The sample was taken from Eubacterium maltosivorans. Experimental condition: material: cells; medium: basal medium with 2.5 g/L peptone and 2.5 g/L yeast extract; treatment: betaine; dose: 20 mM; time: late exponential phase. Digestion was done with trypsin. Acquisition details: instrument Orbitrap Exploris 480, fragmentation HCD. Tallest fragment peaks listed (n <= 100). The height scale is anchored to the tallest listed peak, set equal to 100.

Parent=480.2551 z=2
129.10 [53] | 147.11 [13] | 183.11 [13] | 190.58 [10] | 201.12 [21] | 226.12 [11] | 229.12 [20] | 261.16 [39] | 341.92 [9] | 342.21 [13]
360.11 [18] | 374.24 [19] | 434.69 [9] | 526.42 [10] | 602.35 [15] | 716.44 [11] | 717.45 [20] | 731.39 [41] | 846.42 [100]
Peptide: IDEDLLNK
Conf.: almost certain, 99%
Elemental formula: C41H70N10O16; Theoretical neutral mass: 958.4971 Da; Precursor mass error: -1.5 ppm; Intensity explained: 76%; Neutral mass: 958.496 Da
Ion assignments: 846.42 -> y7, 129.10 -> y1-18, 731.39 -> y6, 261.16 -> y2, 201.12 -> a2, 229.12 -> b2, 374.24 -> y3, 360.11 -> DED internal, 602.35 -> y5, 147.11 -> y1